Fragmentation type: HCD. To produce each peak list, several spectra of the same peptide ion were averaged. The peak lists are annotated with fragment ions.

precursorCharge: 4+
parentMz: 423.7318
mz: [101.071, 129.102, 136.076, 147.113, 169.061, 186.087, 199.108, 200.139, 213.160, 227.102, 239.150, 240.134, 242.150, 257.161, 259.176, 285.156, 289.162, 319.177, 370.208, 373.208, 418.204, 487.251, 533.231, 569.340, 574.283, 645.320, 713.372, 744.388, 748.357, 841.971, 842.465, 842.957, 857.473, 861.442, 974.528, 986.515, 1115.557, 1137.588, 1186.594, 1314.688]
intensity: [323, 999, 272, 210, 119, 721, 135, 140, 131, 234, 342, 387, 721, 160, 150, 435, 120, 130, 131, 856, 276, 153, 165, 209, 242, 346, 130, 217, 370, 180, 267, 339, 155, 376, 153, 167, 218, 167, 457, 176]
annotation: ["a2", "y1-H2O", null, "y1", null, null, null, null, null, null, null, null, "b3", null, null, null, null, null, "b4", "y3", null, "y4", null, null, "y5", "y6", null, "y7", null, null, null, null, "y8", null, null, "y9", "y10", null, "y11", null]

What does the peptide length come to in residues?
Number of residues: 16.

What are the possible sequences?
GAIQK(+8.01)AEEIVASNPEK
How sure: very strong, 99%

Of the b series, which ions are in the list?
b3 and b4.

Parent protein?
Cysteine synthase A (cysK, P0ABK5), residues 122 to 137.